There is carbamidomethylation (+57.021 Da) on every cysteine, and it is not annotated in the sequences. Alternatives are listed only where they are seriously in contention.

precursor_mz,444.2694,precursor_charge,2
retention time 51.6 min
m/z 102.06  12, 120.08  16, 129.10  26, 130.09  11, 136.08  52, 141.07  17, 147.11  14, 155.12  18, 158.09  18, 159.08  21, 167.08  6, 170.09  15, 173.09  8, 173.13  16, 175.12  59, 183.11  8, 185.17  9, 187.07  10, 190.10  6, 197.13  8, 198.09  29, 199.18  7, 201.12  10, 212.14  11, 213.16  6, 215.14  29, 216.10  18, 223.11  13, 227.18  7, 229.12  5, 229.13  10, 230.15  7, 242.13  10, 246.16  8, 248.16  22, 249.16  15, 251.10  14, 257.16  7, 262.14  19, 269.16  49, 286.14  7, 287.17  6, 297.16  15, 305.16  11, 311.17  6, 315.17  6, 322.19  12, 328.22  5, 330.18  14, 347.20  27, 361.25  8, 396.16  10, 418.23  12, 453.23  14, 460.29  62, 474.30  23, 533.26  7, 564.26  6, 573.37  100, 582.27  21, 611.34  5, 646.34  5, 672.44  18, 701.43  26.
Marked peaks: 158.09 y1-NH3; 175.12 y1; 198.09 b3-H2O; 216.10 b3; 229.13 y2-NH3; 246.16 y2; 287.17 a4; 297.16 b4-H2O; 315.17 b4; 328.22 LLT internal; 330.18 y3-NH3; 347.20 y3; 460.29 y4; 573.37 y5; 672.44 y6
Possible identities:
1. GGTVLLTAR, almost certain, 99%
Molecular formula: C38H70N12O12
Mass error: +0.7 ppm
Matched intensity: 37%
Bond coverage: 6 of 8
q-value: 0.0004
Taxon: Fusobacterium nucleatum
Measured neutral mass: 886.524 Da

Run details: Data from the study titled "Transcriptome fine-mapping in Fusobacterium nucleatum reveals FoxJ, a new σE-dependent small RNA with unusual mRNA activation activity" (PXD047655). Sample: Fusobacterium nucleatum subsp. nucleatum ATCC 23726. Experimental condition: strain: ATCC 23726; material: cells; genome: NZ_CP028109.1. Enzymatic digestion was performed using trypsin. Instrument: Orbitrap Fusion, HCD.